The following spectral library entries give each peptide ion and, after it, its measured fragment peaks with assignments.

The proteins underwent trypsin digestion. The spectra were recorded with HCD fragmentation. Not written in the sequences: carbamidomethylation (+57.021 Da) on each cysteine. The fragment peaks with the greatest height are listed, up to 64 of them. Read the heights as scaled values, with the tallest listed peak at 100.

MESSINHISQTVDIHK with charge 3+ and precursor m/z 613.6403
#1 150.0441=2
#2 151.0415=4
#3 156.0765=6
#4 166.0615=2
#5 167.0552=4
#6 170.0634=3
#7 188.0739=12
#8 221.0845=15
#9 222.0851=12
#10 223.0809=13
#11 227.7363=47
#12 227.7522=19
#13 233.0953=22 = a2
#14 239.0944=11
#15 241.0908=8
#16 251.1491=2
#17 252.1087=2
#18 261.0901=16 = b2
#19 266.1605=3 = y2-H2O
#20 266.9998=3
#21 267.9995=2
#22 268.9958=4
#23 281.0514=6
#24 283.0473=7
#25 284.1728=8 = y2
#26 285.0096=12
#27 286.0096=12
#28 287.0062=16
#29 299.0612=12
#30 301.0592=15
#31 302.0583=7
#32 346.9730=3
#33 355.0696=38
#34 356.0702=64
#35 357.0673=100
#36 359.0649=20
#37 372.1029=3
#38 375.0781=3
#39 397.2562=4 = y3
#40 401.9846=5
#41 402.9827=6
#42 416.0361=3
#43 417.0349=8
#44 418.0344=10
#45 420.9939=3
#46 421.9928=4
#47 492.0531=5
#48 511.2628=2
#49 512.2794=3 = y4
#50 539.2554=4
#51 580.1249=5
#52 607.6359=5 = prec-H2O^3
#53 607.9680=8 = prec-NH3^3
#54 703.3826=2
#55 746.3987=3 = y13^2
#56 780.9132=3 = y14-H2O^2
#57 781.4008=5 = y14-NH3^2
#58 789.9144=25 = y14^2
#59 845.4346=3 = y15-H2O^2
#60 845.9323=4 = y15-H2O^2+i
#61 854.4360=8 = y15^2
#62 927.4822=8 = y8
#63 1040.5710=2 = y9
#64 1182.5776=3
Confidence in the match: very strong

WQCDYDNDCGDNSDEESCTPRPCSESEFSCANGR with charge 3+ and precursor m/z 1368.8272
#1 152.0936=12
#2 152.1307=32
#3 152.1677=35
#4 152.2049=26
#5 152.2420=14
#6 158.0919=7 = y1-NH3
#7 159.0912=100 = imm. W
#8 168.0651=33
#9 170.0596=59
#10 175.1186=12 = y1
#11 186.0757=24
#12 187.0864=19
#13 204.0862=82
#14 204.1124=29
#15 215.1172=8
#16 232.1399=10 = y2
#17 274.0914=20
#18 276.0642=16 = int(CD)
#19 292.1020=7
#20 298.1179=34 = b2-NH3
#21 315.1443=33 = b2
#22 346.1823=7 = y3
#23 366.1385=41
#24 387.0949=7
#25 417.2197=8 = y4
#26 439.1269=6 = int(CDY)
#27 475.1744=9 = b3
#28 554.1540=7 = int(CDYD)
#29 573.1752=6 = b4-NH3
#30 577.2502=8 = y5
#31 590.2015=8 = b4
#32 664.2802=11 = y6
#33 811.3495=16 = y7
#34 868.2832=6 = b6
#35 877.3707=33 = y15^2
#36 892.4125=8
#37 892.9074=13
#38 927.8943=18 = y16^2
#39 1007.9097=9 = y17^2
#40 1027.4224=14 = y9
#41 1051.4253=25 = y18^2
#42 1097.3602=6 = b8
#43 1115.9460=12 = y19^2
#44 1171.9628=7 = y20-NH3^2
#45 1180.4675=22 = y20^2
#46 1237.9772=7 = y21^2
#47 1281.4916=11 = y22^2
#48 1330.0055=6 = y23-NH3^2
#49 1338.5192=22 = y23^2
#50 1363.1542=14 = prec-NH3^3
#51 1424.5420=15 = y25^2
#52 1496.0406=6 = y26-NH3^2
#53 1500.5808=18 = y13
#54 1504.5566=20 = y26^2
#55 1561.8153=13
#56 1562.0807=7 = y27^2
#57 1619.0961=14 = y28^2
#58 1676.6193=11 = y29^2
#59 1758.1499=10 = y30^2
#60 1784.8143=6
#61 1815.6609=7 = y31^2
#62 1887.1577=7 = y32-NH3^2
#63 1895.6840=17
#64 1897.6622=12
Confidence in the match: very strong